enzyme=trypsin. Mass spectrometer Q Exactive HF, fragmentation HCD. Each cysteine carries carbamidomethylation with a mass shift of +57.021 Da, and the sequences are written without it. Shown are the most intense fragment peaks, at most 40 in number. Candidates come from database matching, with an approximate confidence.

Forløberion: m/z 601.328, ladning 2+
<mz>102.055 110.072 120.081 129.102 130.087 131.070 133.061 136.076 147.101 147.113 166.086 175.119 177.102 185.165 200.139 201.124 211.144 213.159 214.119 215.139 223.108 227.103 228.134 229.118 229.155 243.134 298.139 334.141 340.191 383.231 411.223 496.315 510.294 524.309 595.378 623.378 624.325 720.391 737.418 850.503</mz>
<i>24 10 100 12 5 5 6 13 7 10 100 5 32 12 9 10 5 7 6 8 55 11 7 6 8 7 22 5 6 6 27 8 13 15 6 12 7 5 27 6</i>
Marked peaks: 102.055 Imm-E | 120.081 Imm-F | 166.086 y1 | 185.165 LV-CO internal | 200.139 NI-CO internal | 211.144 b2 | 213.159 LV internal | 214.119 VN internal | 215.139 IE-CO internal | 223.108 y2 | 227.103 PE internal | 228.134 NI internal | 243.134 IE internal | 298.139 PEA internal | 334.141 y3-H2O | 340.191 b3 | 383.231 a4 | 411.223 b4 | 496.315 a5 | 510.294 PEALV internal | 524.309 b5 | 595.378 a6 | 623.378 b6 | 720.391 b7-NH3 | 737.418 b7 | 850.503 b8
Match: LPEALVNIEGF (confidence 0.99)
Molecular formula: C56H88N12O17
Matched intensity: 79%
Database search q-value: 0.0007
Observed mass: 1200.641 Da
Specificity: one end was not made by the enzyme
Stretches of unproven order: L1-P2